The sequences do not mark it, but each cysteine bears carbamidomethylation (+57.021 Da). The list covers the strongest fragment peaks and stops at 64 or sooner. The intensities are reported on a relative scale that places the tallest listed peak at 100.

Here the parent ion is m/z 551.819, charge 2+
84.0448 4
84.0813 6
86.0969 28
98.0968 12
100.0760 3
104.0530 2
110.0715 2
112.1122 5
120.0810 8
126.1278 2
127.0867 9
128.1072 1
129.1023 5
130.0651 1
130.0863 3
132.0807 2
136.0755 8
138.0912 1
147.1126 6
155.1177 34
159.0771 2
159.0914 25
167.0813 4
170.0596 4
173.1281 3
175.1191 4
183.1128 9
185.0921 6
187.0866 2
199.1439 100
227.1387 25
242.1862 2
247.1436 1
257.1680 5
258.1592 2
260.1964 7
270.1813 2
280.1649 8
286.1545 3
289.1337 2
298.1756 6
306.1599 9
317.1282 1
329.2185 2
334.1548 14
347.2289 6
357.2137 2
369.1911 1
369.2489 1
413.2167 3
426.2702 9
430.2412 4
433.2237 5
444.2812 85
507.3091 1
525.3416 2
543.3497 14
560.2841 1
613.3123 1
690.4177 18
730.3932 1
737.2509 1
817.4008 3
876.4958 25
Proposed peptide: (+26)-TVWFVPSIK
Estimated probability: 0.85
Modifications: an acetaldehyde adduct on the N-terminus
Monoisotopic mass: 1101.6223 Da
Intensity explained: 77%
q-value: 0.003
Fragment matches: 199.1439 is a2 | 444.2812 is y4 | 86.0969 is Imm-L/I | 159.0914 is Imm-W | 876.4958 is y7 | 227.1387 is b2 | 690.4177 is y6 | 543.3497 is y5 | 334.1548 is int WF | 306.1599 is int WF-28 | 426.2702 is y4-18 | 120.0810 is Imm-F | 280.1649 is int PSI-18 | 260.1964 is y2 | 147.1126 is y1 | 298.1756 is int PSI | 84.0813 is Imm-K-17 | 347.2289 is y3 | 185.0921 is int PS | 129.1023 is y1-18 | 433.2237 is int VWF | 430.2412 is y7-17^2+ | 167.0813 is int PS-18 | 100.0760 is a1 | 413.2167 is b3 | 130.0863 is y1-17 | 286.1545 is int VW | 258.1592 is int VW-28 | 329.2185 is y3-18 | 525.3416 is y5-18 | 242.1862 is y2-18 | 247.1436 is int FV | 560.2841 is b4

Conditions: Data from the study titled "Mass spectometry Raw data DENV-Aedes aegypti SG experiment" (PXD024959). The study's record names Aedes aegypti and Dengue virus. The digesting enzyme was trypsin.